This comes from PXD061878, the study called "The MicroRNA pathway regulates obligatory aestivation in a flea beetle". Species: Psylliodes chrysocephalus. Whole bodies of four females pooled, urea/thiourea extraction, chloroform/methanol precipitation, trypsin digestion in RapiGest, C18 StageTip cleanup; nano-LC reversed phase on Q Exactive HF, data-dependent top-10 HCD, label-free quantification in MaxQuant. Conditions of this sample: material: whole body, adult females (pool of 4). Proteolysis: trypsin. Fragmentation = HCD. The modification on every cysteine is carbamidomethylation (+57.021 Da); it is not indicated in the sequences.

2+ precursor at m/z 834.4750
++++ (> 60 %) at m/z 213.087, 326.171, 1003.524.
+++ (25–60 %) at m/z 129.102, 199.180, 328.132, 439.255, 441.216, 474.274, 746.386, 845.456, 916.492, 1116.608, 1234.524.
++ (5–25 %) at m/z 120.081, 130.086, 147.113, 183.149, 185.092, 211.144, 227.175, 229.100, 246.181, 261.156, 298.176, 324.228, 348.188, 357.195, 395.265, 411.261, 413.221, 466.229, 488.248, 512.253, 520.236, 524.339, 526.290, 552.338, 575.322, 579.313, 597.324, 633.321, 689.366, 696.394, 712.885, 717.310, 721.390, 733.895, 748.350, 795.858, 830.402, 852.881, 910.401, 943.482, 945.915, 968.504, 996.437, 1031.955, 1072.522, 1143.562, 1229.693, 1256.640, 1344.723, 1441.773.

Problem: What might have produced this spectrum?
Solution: ILPDILSAVGNTPMVK (confidence 99%)

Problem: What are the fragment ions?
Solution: 147.113 = y1; 246.181 = y2; 474.274 = y4; 575.322 = y5; 689.366 = y6; 746.386 = y7; 845.456 = y8; 916.492 = y9; 1003.524 = y10; 1116.608 = y11; 1229.693 = y12; 1344.723 = y13; 1441.773 = y14; 721.390 = y14++; 227.175 = b2; 324.228 = b3; 439.255 = b4; 552.338 = b5; 129.102 = y1-H2O; 130.086 = y1-NH3; 199.180 = a2; 411.261 = a4; 183.149 = int(LP-CO); 185.092 = int(PD-CO); 211.144 = int(LP); 213.087 = int(PD); 229.100 = int(PM); 326.171 = int(LPD); 526.290 = int(PDILS); 597.324 = int(PDILSA)
Looks chimeric with: AMPLLAEIINDPESR (2+, m/z 834.94): 413.221 = b4; 488.248 = y4; 830.402 = y7; 943.482 = y8; 1072.522 = y9; 1143.562 = y10; 1256.640 = y11